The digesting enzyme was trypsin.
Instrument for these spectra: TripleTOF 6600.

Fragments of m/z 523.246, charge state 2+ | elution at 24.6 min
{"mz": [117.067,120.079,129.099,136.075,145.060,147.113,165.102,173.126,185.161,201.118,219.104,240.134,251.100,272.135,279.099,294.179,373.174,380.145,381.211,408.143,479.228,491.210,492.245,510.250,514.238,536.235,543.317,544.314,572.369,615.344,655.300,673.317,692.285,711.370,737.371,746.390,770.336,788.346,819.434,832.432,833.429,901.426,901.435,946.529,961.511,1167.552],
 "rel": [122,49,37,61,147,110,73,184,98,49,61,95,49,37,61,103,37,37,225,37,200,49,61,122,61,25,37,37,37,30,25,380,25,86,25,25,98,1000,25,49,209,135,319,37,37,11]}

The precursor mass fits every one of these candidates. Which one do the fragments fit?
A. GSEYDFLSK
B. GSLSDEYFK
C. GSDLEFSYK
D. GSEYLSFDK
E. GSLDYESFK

E; GSLDYESFK.

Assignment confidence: 0.99
Assigned peaks:
147.113  y1+
294.179  y2+
381.211  y3+
510.250  y4+
673.317  y5+
788.346  y6+
901.426  y7+
145.060  b2+
373.174  b4+
536.235  b5+
492.245  y4-H2O+
655.300  y5-H2O+
770.336  y6-H2O+
240.134  b3-H2O+
117.067  a2+
514.238  precursor-H2O++
380.145  YES internal
120.079  Imm-F
136.075  Imm-Y